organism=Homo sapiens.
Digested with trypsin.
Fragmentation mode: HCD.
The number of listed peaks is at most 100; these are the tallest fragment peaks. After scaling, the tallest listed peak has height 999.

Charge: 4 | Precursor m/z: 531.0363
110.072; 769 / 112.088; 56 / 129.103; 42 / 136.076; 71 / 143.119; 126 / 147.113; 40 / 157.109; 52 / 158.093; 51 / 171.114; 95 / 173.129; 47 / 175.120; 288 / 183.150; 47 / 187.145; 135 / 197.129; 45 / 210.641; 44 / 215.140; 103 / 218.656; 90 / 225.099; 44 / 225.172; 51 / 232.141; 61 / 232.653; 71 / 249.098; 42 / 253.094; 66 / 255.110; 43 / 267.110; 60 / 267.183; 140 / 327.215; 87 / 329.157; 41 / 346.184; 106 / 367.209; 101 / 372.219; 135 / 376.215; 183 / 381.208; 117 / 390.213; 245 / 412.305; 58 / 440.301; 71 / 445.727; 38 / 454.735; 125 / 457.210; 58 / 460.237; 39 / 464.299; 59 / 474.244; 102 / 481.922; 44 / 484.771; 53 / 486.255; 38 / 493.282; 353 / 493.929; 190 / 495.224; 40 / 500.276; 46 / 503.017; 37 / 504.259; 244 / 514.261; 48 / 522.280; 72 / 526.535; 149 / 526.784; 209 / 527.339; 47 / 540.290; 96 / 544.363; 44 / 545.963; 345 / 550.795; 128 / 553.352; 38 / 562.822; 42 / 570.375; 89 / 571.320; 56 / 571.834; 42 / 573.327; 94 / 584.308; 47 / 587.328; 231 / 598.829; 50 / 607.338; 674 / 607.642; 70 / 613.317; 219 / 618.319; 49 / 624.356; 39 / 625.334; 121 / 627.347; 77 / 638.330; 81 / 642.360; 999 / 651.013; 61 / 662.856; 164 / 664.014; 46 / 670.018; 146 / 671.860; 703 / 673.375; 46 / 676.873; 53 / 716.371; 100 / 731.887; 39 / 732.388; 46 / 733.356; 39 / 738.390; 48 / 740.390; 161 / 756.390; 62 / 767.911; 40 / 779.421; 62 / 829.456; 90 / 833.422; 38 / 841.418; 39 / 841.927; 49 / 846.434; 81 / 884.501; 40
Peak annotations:
175.120 → y1 +R
232.141 → y2 +G
346.184 → y3 +N
474.244 → y4 +Q
587.328 → y5 +L
716.371 → y6 +E
829.456 → y7 +L
493.282 → y8²⁺ +R
550.795 → y9²⁺ +D
607.338 → y10²⁺ +I
671.860 → y11²⁺ +E
740.390 → y12²⁺ +H
493.929 → y12³⁺
841.418 → y14²⁺ +SD
327.215 → b3 +RLG
440.301 → b4 +L
642.360 → b6 +SD
779.421 → b7 +H
390.213 → b7²⁺
454.735 → b8²⁺ +E
767.911 → b13²⁺
157.109 → y1-H2O
158.093 → y1-NH3
329.157 → y3-NH3
484.771 → y8-NH3²⁺
598.829 → y10-NH3²⁺
662.856 → y11-H2O²⁺
625.334 → b6-NH3
381.208 → b7-H2O²⁺
445.727 → b8-H2O²⁺
638.330 → b11-NH3²⁺
412.305 → a4
526.535 → prec-H2O⁴⁺
526.784 → prec-NH3⁴⁺
143.119 → int LG-CO
171.114 → int LG
225.099 → int DH-CO
249.098 → int HE-H2O
253.094 → int DH
267.110 → int HE
495.224 → int DHEI
514.261 → int EIDR
110.072 → H immonium
112.088 → R-NH3 immonium
841.927 → y14²⁺ iso1
Matches:
- RLGLSDHEIDRLELQNGR (0.99)
PTMs: none | Elemental formula: C88H149N31O30 | Precursor error: +3.5 ppm | Matched intensity: 64% | Cleavages seen: 14 of 17 | Protein match: Tumor necrosis factor receptor superfamily member 1A (TNFRSF1A, P19438) | Residues whose order the peaks leave open: R1-G3, S5-D6